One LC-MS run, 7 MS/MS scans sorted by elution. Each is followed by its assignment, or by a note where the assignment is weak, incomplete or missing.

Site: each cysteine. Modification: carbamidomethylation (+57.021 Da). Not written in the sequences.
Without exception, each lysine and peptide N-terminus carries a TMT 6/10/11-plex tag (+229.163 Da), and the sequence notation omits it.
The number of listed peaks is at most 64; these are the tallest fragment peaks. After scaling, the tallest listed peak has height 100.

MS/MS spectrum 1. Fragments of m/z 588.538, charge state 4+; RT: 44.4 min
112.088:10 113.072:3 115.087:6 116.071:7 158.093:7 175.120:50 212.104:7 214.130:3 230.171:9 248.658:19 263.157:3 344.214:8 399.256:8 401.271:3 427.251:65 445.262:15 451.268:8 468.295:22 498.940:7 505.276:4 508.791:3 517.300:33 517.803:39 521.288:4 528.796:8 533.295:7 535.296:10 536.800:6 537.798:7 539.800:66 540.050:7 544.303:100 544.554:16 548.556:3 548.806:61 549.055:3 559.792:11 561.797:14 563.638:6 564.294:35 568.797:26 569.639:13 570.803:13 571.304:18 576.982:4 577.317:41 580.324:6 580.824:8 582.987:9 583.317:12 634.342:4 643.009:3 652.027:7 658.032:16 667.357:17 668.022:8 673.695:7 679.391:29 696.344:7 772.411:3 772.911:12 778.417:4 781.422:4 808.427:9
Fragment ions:
m/z 112.09: imm. R-17
m/z 158.09: y1-17
m/z 175.12: y1
m/z 230.17: cleaved tag
m/z 344.21: b2
m/z 427.25: b3-98
m/z 451.27: y4-17
m/z 468.30: y4
m/z 505.28: int. PNPPV
m/z 508.79: y9-17(2+)
m/z 517.30: y9(2+)
m/z 517.80: y9(2+) 13C
m/z 580.32: y11-98(2+)
m/z 679.39: y6
Best match: GGT[+79.9663]PAGSTRGS[+79.9663]PTRPNPPVR (weak) or GGTPAGS[+79.9663]TRGS[+79.9663]PTRPNPPVR (very weak) or GGTPAGST[+79.9663]RGS[+79.9663]PTRPNPPVR (very weak)

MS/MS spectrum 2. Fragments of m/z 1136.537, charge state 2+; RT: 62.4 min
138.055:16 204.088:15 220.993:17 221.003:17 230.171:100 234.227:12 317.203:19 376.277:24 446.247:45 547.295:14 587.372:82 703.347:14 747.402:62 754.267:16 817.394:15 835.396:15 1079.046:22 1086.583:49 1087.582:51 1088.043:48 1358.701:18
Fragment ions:
m/z 230.17: cleaved tag
m/z 317.20: b1
m/z 376.28: y1
m/z 446.25: b2
m/z 547.30: b3
m/z 587.37: y3
m/z 703.35: b5-18
m/z 747.40: y4
m/z 817.39: b6-18
m/z 835.40: b6
m/z 1086.58: y7
m/z 1087.58: y7 13C
Best match: SETSSNPSS[+79.9663]PEICPNK (moderate) or SETSSNPS[+79.9663]SPEICPNK (very weak)
Protein match: Rap1 GTPase-activating protein 2 (Rap1gap2, Q5SVL6)

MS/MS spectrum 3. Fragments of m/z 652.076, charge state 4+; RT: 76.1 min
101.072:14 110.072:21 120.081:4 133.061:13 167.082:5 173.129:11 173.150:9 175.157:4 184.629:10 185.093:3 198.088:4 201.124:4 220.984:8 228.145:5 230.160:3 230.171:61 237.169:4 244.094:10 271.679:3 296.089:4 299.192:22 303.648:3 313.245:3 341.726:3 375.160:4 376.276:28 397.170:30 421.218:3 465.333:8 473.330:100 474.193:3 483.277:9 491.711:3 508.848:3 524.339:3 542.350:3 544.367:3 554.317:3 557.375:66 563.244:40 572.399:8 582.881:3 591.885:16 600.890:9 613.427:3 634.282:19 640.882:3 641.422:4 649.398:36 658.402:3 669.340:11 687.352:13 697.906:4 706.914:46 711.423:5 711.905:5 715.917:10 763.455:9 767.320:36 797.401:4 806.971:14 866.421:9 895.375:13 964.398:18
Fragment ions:
m/z 101.07: imm. Q
m/z 167.08: int. PS-18
m/z 173.13: int. SL-28
m/z 185.09: int. PS
m/z 201.12: int. SL
m/z 230.17: cleaved tag
m/z 237.17: y2(2+)
m/z 244.09: int. DQ
m/z 376.28: y1
m/z 397.17: b1
m/z 465.33: y4(2+)
m/z 473.33: y2
m/z 483.28: b3-98
m/z 508.85: y5(2+)
m/z 524.34: int. PSK-18
m/z 542.35: int. PSK
m/z 544.37: int. SKV
m/z 554.32: b4-98
m/z 557.38: y6(2+)
m/z 563.24: b3-18
m/z 572.40: y3
m/z 591.89: y7-98(2+)
m/z 634.28: b4-18
m/z 641.42: int. PSKV
m/z 649.40: y8-98(2+)
m/z 669.34: b5-98
m/z 706.91: y9-98(2+)
m/z 763.46: y10-98(2+)
m/z 767.32: b5
m/z 797.40: b6-98
m/z 806.97: y11-98(2+)
m/z 895.38: b6
m/z 964.40: b7-18
Best match: S[+79.9663]PSADQSLDDS[+79.9663]PSKVPK (very strong)
Protein match: Potassium voltage-gated channel subfamily KQT member 2 (Kcnq2, Q9Z351)

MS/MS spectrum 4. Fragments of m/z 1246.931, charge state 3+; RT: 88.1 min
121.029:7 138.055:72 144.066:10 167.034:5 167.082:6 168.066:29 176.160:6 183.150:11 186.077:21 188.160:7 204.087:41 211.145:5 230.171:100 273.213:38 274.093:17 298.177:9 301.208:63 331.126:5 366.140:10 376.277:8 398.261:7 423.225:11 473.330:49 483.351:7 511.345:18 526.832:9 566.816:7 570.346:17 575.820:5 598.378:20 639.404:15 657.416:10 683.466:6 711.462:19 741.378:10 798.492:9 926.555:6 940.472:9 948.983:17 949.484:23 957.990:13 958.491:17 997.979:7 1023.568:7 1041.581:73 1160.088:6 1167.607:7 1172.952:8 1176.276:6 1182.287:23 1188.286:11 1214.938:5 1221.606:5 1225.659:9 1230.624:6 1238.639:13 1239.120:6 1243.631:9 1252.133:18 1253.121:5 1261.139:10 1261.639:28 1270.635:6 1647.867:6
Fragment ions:
m/z 230.17: cleaved tag
m/z 273.21: a1
m/z 298.18: int. PIS
m/z 301.21: b1
m/z 331.13: int. SQD
m/z 376.28: y1
m/z 398.26: b2
m/z 473.33: y2
m/z 483.35: a3
m/z 511.35: b3
m/z 526.83: y7-98(2+)
m/z 566.82: y7-18(2+)
m/z 575.82: y7(2+)
m/z 598.38: b4
m/z 639.40: y4-18
m/z 657.42: y4
m/z 683.47: a5
m/z 711.46: b5
m/z 798.49: b6
m/z 926.56: b7
m/z 957.99: y16-98(2+)
m/z 958.49: y16-98(2+) 13C
m/z 997.98: y16-18(2+)
m/z 1023.57: b8-18
m/z 1041.58: b8
Best match: APISLSQDPS[+79.9663]PPLNGSTTSCGPDRRT[+79.9663]PSPK (very weak) or APISLSQDPS[+79.9663]PPLNGSTTSCGPDRRTPS[+79.9663]PK (very weak) or APISLSQDPSPPLNGSTTS[+79.9663]CGPDRRT[+79.9663]PSPK (very weak) or APISLSQDPSPPLNGS[+79.9663]TTSCGPDRRT[+79.9663]PSPK (very weak)

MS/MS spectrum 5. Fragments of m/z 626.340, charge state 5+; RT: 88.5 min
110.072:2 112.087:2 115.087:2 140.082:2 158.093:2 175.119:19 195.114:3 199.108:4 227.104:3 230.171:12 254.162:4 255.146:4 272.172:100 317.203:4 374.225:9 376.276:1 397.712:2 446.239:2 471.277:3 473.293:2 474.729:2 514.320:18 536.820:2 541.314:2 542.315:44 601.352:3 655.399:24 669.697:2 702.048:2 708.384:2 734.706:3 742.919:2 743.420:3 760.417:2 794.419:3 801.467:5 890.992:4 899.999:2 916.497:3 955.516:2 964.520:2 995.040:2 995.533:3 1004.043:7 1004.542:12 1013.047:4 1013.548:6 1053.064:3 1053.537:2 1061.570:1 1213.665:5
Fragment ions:
m/z 112.09: imm. R-17
m/z 158.09: y1-17
m/z 175.12: y1
m/z 195.11: int. PP
m/z 199.11: int. PE-28
m/z 227.10: int. PE
m/z 230.17: cleaved tag
m/z 254.16: y2-18
m/z 255.15: y2-17
m/z 272.17: y2
m/z 317.20: b1
m/z 374.23: b2
m/z 471.28: b3
m/z 473.29: int. KD
m/z 514.32: a4
m/z 536.82: y7(2+)
m/z 542.32: b4
m/z 601.35: int. QKD
m/z 655.40: b5
m/z 742.92: y11(2+)
m/z 743.42: y11(2+) 13C
m/z 890.99: y14-98(2+)
Best match: SGPALPPEGTLARS[+79.9663]PSIDSIQKDPR (moderate) or SGPALPPEGT[+79.9663]LARSPSIDSIQKDPR (very weak)
Protein match: Catenin delta-2 (Ctnnd2, O35927)

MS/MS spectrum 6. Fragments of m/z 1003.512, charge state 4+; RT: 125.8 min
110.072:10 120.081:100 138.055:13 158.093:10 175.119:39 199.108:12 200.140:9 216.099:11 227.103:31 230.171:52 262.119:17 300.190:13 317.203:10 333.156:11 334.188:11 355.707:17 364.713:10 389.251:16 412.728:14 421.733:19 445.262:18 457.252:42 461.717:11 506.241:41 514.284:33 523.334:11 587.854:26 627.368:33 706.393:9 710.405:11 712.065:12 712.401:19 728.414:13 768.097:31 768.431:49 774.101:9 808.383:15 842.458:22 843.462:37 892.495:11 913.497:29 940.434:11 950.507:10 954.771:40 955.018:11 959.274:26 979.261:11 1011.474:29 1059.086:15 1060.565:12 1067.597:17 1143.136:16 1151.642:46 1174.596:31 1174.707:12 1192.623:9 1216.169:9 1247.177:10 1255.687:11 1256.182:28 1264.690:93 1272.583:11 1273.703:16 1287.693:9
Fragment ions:
m/z 120.08: imm. F
m/z 158.09: y1-17
m/z 175.12: y1
m/z 199.11: int. PE-28
m/z 216.10: int. TN
m/z 227.10: int. PE
m/z 230.17: cleaved tag
m/z 262.12: int. FN
m/z 317.20: b1
m/z 333.16: int. NAF
m/z 389.25: y3
m/z 445.26: b2
m/z 514.28: b3-98
m/z 523.33: y7(2+)
m/z 587.85: y8(2+)
m/z 627.37: b4-98
m/z 728.41: b5-98
m/z 808.38: b5-18
m/z 842.46: b6-98
m/z 892.50: y14-98(2+)
m/z 913.50: b7-98
m/z 940.43: b6
m/z 1011.47: b7
m/z 1060.57: b8-98
m/z 1067.60: y17-98(2+)
m/z 1151.64: y19-98(2+)
m/z 1174.71: y8
m/z 1216.17: y20-98(2+)
m/z 1264.69: y21-98(2+)
m/z 1272.58: b9
m/z 1287.69: b10-98
Best match: SQS[+79.9663]LTNAFNLPEPAPPRPSLS[+79.9663]QDEVKAETIR (weak) or SQS[+79.9663]LTNAFNLPEPAPPRPS[+79.9663]LSQDEVKAETIR (weak)
Protein match: Synapsin-1 (Syn1, O88935)

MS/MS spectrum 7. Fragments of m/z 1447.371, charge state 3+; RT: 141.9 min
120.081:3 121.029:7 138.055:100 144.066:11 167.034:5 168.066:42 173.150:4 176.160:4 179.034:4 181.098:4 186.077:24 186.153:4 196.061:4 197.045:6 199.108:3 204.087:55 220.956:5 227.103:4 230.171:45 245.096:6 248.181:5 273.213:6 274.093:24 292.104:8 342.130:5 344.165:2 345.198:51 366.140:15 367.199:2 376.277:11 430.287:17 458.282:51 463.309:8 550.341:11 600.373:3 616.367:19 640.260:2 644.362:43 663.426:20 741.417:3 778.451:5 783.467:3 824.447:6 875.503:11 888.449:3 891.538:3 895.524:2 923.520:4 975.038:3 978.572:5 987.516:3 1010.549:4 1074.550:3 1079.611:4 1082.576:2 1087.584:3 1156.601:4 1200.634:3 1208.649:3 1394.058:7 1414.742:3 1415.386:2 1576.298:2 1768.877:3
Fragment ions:
m/z 120.08: imm. F
m/z 230.17: cleaved tag
m/z 342.13: int. PED
m/z 344.17: int. PM[+15.9949]V
m/z 345.20: b1
m/z 376.28: y1
m/z 430.29: a2
m/z 458.28: b2
m/z 463.31: y2
m/z 550.34: y3
m/z 616.37: a3
m/z 644.36: b3
m/z 663.43: y4
m/z 741.42: b4
m/z 778.45: y5
m/z 783.47: y10(2+)
m/z 824.45: b5-64
m/z 875.50: y12(2+)
m/z 888.45: b5
m/z 891.54: y6
m/z 923.52: b6-64
m/z 978.57: y7
m/z 987.52: b6
m/z 1010.55: b7-64
m/z 1074.55: b7
m/z 1079.61: y8
m/z 1082.58: y16-98(2+)
m/z 1208.65: y9
Best match: DLWPM[+15.9949]VSPEDTQSLSFSEES[+79.9663]PSKETSLDISSK (moderate) or DLWPM[+15.9949]VSPEDTQSLSFS[+79.9663]EESPSKETSLDISSK (very weak)
Protein match: Microtubule-associated protein 1A (Map1a, Q9QYR6)

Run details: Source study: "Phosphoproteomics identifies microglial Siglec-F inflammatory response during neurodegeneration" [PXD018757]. Source organism: Mus musculus. Digestion of the proteins employed trypsin. Precursor fragmentation: HCD.